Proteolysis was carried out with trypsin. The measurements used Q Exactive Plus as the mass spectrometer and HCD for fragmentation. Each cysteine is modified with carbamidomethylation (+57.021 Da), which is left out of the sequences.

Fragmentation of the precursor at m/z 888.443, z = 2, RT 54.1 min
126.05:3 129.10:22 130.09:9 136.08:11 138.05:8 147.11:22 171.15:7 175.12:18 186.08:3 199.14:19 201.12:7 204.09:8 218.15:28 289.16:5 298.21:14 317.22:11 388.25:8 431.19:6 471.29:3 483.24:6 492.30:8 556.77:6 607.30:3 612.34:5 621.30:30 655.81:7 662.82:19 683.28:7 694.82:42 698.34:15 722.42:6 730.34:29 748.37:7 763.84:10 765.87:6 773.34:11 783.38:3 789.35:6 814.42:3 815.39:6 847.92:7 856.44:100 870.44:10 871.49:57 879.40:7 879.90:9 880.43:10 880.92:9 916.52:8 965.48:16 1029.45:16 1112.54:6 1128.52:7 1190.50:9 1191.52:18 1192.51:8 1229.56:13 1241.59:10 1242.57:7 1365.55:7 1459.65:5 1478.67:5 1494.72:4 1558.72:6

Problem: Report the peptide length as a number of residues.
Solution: It has 15 residues.

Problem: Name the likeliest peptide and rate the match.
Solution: RVHVTQEDFEM[Oxidation]AVAK
Probability: 99%

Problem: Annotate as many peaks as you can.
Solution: 147.11 = y1; 218.15 = y2; 317.22 = y3; 388.25 = y4; 492.30 = b4; 965.48 = b8; 483.24 = b8++; 1112.54 = b9; 556.77 = b9++; 1241.59 = b10; 621.30 = b10++; 694.82 = b11++; 1459.65 = b12; 730.34 = b12++; 1558.72 = b13; 815.39 = b14++; 129.10 = y1-H2O; 130.09 = y1-NH3; 201.12 = y2-NH3; 471.29 = y5-CH4SO; 1494.72 = b13-CH4SO; 856.44 = precursor-CH4SO++

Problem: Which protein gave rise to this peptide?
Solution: 26S proteasome regulatory subunit 8 (PSMC5, P62195), residues 375 to 389.